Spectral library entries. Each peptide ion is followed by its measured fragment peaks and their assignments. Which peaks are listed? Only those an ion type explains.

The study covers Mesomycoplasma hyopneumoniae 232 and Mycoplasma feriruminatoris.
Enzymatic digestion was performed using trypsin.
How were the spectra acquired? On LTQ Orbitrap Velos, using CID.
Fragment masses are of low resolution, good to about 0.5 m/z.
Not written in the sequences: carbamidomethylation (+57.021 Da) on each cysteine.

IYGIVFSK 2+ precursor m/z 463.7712
(136.02, 48) = imm Y, (249.10, 335) = a2, (277.07, 174) = b2, (334.08, 53) = b3, (381.15, 35) = y3, (407.34, 23) = y7++, (419.28, 67) = a4, (480.26, 104) = y4,
(481.37, 21) = y4 13C, (593.38, 31) = y5, (594.57, 10) = y5 13C, (650.37, 999) = y6, (651.35, 199) = y6 13C, (813.44, 153) = y7, (814.46, 46) = y7 13C
Estimated confidence: 0.99